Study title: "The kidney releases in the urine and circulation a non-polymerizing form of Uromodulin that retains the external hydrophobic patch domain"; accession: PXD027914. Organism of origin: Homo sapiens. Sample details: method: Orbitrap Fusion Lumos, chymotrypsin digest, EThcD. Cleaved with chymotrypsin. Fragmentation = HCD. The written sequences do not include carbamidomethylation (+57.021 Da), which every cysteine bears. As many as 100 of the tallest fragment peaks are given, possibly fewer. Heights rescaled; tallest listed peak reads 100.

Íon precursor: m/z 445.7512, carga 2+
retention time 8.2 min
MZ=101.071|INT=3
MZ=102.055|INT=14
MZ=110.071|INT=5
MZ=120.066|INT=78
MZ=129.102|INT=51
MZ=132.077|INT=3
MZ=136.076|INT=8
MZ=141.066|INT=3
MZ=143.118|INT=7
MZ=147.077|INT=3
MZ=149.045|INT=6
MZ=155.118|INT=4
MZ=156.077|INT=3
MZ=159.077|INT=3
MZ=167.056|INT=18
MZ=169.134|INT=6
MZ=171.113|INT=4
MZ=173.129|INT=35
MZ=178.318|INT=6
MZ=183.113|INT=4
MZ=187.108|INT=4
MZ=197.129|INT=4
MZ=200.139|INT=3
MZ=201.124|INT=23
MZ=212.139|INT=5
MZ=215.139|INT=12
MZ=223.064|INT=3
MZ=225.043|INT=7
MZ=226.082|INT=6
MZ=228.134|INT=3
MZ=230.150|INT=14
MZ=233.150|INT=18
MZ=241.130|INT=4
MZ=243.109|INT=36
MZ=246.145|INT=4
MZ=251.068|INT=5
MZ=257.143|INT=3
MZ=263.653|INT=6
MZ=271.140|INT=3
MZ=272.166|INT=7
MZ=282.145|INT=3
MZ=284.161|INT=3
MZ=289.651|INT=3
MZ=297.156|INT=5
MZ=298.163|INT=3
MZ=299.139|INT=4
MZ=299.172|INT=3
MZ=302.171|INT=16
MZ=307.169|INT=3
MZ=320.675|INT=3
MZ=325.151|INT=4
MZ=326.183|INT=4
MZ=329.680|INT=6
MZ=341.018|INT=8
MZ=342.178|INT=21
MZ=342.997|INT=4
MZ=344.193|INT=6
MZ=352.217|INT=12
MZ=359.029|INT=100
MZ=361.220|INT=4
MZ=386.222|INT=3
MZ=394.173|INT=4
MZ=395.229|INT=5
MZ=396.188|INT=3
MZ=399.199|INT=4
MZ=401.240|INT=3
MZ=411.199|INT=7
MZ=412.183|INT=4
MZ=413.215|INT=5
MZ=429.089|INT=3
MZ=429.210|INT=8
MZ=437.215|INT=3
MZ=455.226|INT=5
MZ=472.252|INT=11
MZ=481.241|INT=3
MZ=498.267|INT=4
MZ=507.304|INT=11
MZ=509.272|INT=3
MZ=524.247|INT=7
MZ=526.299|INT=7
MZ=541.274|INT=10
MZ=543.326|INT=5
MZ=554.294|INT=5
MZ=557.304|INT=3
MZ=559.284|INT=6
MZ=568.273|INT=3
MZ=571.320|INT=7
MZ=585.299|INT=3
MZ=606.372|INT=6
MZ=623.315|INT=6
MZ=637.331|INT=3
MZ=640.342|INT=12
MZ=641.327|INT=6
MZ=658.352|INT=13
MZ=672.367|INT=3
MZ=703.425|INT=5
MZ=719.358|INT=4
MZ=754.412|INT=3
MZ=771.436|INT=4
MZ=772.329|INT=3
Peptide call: TKNQVSLT (99%)
Theoretical neutral mass: 889.4869 Da; Intensity explained: 34%; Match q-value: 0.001; Specificity: one end was not made by the enzyme
What each peak is: {"101.071": "immonium Q", "102.055": "y1-H2O", "120.066": "y1", "212.139": "b2-H2O", "215.139": "y2-H2O", "230.150": "b2", "233.150": "y2", "302.171": "y3-H2O", "320.675": "b6-H2O²⁺", "326.183": "b3-H2O", "329.680": "b6²⁺", "342.178": "int. NQV", "344.193": "b3", "386.222": "b7²⁺", "395.229": "y7²⁺", "401.240": "y4-H2O", "429.210": "int. NQVS", "455.226": "b4-NH3", "472.252": "b4", "543.326": "a5", "554.294": "b5-NH3", "571.320": "b5", "640.342": "b6-H2O", "641.327": "b6-NH3", "658.352": "b6", "754.412": "b7-NH3", "771.436": "b7"}